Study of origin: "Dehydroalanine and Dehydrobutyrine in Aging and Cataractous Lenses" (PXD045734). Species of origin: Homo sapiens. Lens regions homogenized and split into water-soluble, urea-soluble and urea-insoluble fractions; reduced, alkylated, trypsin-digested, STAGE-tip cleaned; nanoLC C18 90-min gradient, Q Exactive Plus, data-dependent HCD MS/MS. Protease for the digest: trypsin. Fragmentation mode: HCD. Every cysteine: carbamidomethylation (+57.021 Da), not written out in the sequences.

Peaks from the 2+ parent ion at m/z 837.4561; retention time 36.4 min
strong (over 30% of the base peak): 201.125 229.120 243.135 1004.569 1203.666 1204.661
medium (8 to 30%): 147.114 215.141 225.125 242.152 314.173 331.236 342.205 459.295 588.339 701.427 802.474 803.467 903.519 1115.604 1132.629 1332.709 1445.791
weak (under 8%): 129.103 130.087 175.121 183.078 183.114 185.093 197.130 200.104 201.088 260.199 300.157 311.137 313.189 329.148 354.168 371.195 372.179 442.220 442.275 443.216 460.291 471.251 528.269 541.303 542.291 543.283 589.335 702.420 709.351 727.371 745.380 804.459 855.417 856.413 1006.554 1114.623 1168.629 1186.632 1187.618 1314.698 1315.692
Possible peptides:
1) VELQ[Deamidated]AQTTTLEQAIK	high
Mods: deamidation on Q4
Chemical formula: C72H124N18O27
Monoisotopic mass: 1672.8883 Da
Precursor error: +5.6 ppm
Bonds covered: 13 of 14
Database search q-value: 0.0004
From protein: Filensin (BFSP1, Q12934)
Protein's organism: Homo sapiens
Measured neutral mass: 1672.898 Da
Order not shown by the fragments: V1-E2
Labelled peaks: y1-H2O at 129.10, y1-NH3 at 130.09, y1 at 147.11, int. TL-H2O at 197.13, int. AQ at 200.10, int. Q[Deamidated]A at 201.09, a2 at 201.13, int. TL at 215.14, int. EL-H2O at 225.13, b2 at 229.12, int. EL at 243.14, y2 at 260.20, int. QAI at 313.19, int. LQ[Deamidated]A at 314.17, int. Q[Deamidated]AQ at 329.15, y3 at 331.24, b3 at 342.21, int. ELQ[Deamidated]-H2O at 354.17, int. LEQ at 371.20, int. ELQ[Deamidated] at 372.18, int. ELQ[Deamidated]A at 443.22, y4 at 459.30, b4 at 471.25, b5 at 542.29, y5 at 588.34, y6 at 701.43, y7 at 802.47, b8-NH3 at 855.42, y8 at 903.52, y9 at 1004.57, y10-H2O at 1114.62, y10-NH3 at 1115.60, y10 at 1132.63, y11-NH3 at 1186.63, y11 at 1203.67, y11 13C at 1204.66, y12-H2O at 1314.70, y12-NH3 at 1315.69, y12 at 1332.71, y13 at 1445.79